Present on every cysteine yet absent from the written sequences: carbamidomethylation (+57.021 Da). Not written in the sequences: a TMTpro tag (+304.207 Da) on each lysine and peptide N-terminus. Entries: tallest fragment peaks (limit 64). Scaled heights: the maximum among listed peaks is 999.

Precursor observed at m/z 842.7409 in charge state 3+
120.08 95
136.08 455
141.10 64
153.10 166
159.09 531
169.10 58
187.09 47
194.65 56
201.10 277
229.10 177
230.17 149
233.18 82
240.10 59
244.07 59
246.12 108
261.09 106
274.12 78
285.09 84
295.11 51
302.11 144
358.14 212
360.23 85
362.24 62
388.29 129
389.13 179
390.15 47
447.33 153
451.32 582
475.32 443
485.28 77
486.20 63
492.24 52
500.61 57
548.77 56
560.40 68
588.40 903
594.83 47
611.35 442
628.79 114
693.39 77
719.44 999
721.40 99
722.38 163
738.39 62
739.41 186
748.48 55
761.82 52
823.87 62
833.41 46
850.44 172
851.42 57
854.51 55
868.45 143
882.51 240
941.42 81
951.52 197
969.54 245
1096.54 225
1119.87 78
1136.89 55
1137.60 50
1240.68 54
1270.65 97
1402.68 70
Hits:
1. GLIMYSWDCPMEQCK	99%
Modified residues: only the fixed ones; Calculated monoisotopic mass: 2525.2072 Da; Error: -2.5 ppm; Cleavages seen: 12 of 14; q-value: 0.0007; Source protein: Lymphocyte function-associated antigen 3 (CD58, P19256); Organism: Homo sapiens; Observed mass: 2525.201 Da; Order not shown by the fragments: W7-D8, P10-M11
Peak annotations:
| m/z | ion |
|---|---|
| 451.32 | y1 +K |
| 611.35 | y2 +C |
| 739.41 | y3 +Q |
| 868.45 | y4 +E |
| 1096.54 | y6 +PM |
| 548.77 | y6++ |
| 628.79 | y7++ +C |
| 362.24 | b1 +G |
| 475.32 | b2 +L |
| 588.40 | b3 +I |
| 719.44 | b4 +M |
| 882.51 | b5 +Y |
| 969.54 | b6 +S |
| 1270.65 | b8 +WD |
| 721.40 | y3-H2O |
| 722.38 | y3-NH3 |
| 850.44 | y4-H2O |
| 851.42 | y4-NH3 |
| 951.52 | b6-H2O |
| 1137.60 | b7-H2O |
| 447.33 | a2 |
| 560.40 | a3 |
| 854.51 | a5 |
| 201.10 | internal-PM-CO |
| 229.10 | internal-PM |
| 246.12 | internal-SW-CO |
| 261.09 | internal-ME |
| 274.12 | internal-SW |
| 295.11 | internal-MY |
| 302.11 | internal-WD |
| 358.14 | internal-PME |
| 389.13 | internal-CPM |
| 486.20 | internal-PMEQ |
| 136.08 | imm(Y) |
| 159.09 | imm(W) |

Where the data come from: The sample material stems from Homo sapiens. Post-mortem spinal cord tissue from C9orf72 ALS patients treated with the antisense oligonucleotide BIIB078, untreated C9orf72 ALS cases and controls was profiled by global proteomics to assess target engagement and proteome changes. Samples were TMT-multiplexed in two batches, each fractionated offline by high-pH reversed-phase chromatography. Urea lysis, LysC/trypsin digestion, HLB desalting, TMT labelling with a pooled internal standard per batch, high-pH reversed-phase offline fractionation, nano C18 180-min gradient, data-dependent HCD MS/MS on Orbitrap Astral. Recorded for this sample: run type: fraction series; material: spinal cord tissue; extract: high-pH reversed-phase peptide fraction; fraction: 06. Peptides were generated by digestion with trypsin. Instrument: Orbitrap Astral; fragmentation: HCD.